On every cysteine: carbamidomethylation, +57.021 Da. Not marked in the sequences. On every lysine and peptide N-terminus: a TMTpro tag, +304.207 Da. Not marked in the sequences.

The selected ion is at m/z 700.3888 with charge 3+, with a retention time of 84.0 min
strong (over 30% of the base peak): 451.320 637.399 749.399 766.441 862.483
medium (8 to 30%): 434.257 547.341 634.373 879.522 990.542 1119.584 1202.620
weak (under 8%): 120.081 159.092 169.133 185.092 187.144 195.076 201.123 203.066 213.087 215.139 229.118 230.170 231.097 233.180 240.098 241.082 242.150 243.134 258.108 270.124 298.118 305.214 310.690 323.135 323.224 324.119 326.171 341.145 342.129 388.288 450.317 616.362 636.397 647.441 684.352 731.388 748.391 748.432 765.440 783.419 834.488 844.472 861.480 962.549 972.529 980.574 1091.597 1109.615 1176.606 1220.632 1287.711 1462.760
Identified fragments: 451.320 y1 +K; 637.399 y2 +W; 766.441 y3 +E; 879.522 y4 +I; 980.574 y5 +T; 1109.615 y6 +E; 434.257 b1 +E; 547.341 b2 +I; 634.373 b3 +S; 749.399 b4 +D; 862.483 b5 +L; 990.542 b6 +Q; 1119.584 b7 +E; 1220.632 b8 +T; 1462.760 b10 +IE; 310.690 y2-NH3++; 748.432 y3-H2O; 1091.597 y6-H2O; 616.362 b3-H2O; 731.388 b4-H2O; 844.472 b5-H2O; 972.529 b6-H2O; 1202.620 b8-H2O; 834.488 a5; 962.549 a6; 187.144 int TI-CO; 201.123 int IS; 203.066 int SD; 213.087 int ET-H2O; 215.139 int TI; 229.118 int DL; 231.097 int ET; 240.098 int QE-H2O; 242.150 int LQ; 243.134 int IE; 258.108 int QE; 159.092 imm. W; 305.214 whole tag
Suggested sequence: EISDLQETIEWK
Confidence: high
Mods: only the fixed ones; Share of listed intensity explained: 88%; Bond coverage: 11 of 11; Protein: LRR binding FLII interacting protein 1 (Lrrfip1, A0ABK0M8G1); Position in protein: 440-451; Precursor neutral mass: 2098.145 Da; Residues whose order the peaks leave open: none

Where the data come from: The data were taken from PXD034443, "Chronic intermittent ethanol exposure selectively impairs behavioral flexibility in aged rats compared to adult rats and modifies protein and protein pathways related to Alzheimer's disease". Sampled organism(s): Rattus norvegicus. The sample: material: hippocampus; time: young adult (8 weeks old at start); tmt mix: ethanol gavage and water gavage rats; fraction: 19. The protease used was trypsin. Source instrument: Q Exactive HF.